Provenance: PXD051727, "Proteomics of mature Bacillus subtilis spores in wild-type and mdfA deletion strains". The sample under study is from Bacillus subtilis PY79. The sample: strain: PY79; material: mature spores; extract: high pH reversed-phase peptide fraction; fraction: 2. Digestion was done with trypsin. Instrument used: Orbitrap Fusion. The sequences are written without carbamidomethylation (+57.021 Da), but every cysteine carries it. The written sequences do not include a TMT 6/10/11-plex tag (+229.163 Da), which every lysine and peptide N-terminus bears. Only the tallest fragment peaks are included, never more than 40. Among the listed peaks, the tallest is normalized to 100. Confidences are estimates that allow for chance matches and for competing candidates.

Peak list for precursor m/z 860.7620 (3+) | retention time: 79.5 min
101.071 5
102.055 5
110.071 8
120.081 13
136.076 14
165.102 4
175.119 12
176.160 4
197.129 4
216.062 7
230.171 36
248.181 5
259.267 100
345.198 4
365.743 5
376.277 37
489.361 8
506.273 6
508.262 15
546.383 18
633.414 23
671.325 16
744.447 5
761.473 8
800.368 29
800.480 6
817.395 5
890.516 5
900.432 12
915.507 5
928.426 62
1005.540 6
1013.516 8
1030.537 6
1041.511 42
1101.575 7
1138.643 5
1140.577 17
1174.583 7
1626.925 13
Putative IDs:
- YDYEQLVFCQDEQSGLK (high)
Molecular formula: C109[13C]8H176N24[15N]2O37S; Mass error: +0.9 ppm; Cleavages seen: 13 of 16; Organism: Bacillus subtilis; Order not shown by the fragments: Y1-D2, F8-Q10
Peaks accounted for: y1 (376.28), y2 (489.36), y3 (546.38), y4 (633.41), y5 (761.47), y6 (890.52), y7 (1005.54), b2 (508.26), b3 (671.33), b4 (800.37), b5 (928.43), b6 (1041.51), b7 (1140.58), y5-17 (744.45), a5 (900.43), a6 (1013.52), immonium Q (101.07), immonium E (102.06), immonium F (120.08), immonium Y (136.08), intact tag (230.17)